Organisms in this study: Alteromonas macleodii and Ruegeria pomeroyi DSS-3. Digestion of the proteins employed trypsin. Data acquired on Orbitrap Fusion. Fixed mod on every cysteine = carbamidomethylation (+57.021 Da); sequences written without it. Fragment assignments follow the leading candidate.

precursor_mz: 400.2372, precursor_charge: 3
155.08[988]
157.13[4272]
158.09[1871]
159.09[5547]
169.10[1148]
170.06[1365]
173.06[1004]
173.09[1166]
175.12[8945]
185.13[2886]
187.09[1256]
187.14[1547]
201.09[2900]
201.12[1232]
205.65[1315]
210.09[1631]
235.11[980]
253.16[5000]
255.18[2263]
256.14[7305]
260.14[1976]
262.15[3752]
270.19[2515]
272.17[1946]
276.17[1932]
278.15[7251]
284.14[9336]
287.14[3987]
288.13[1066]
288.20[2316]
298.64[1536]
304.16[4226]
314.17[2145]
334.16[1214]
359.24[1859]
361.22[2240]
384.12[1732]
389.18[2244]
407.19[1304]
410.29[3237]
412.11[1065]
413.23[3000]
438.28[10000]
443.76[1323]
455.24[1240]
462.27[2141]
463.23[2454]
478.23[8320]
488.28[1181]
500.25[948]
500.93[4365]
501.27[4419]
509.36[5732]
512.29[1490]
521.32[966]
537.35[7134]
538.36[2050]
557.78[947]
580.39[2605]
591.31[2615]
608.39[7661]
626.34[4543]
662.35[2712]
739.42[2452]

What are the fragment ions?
{"y2": 278.15, "y3": 407.19, "y4": 478.23, "y5": 591.31, "y6": 662.35, "b2": 270.19, "b4": 438.28, "b5": 537.35, "b6": 608.39, "y2-18": 260.14, "y3-18": 389.18, "b2-17": 253.16, "b3-18(2+)": 175.12, "a4": 410.29, "a5": 509.36, "a6": 580.39, "internal IAE": 314.17}

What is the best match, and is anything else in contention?
1. IRPAVAIAEMK, 0.99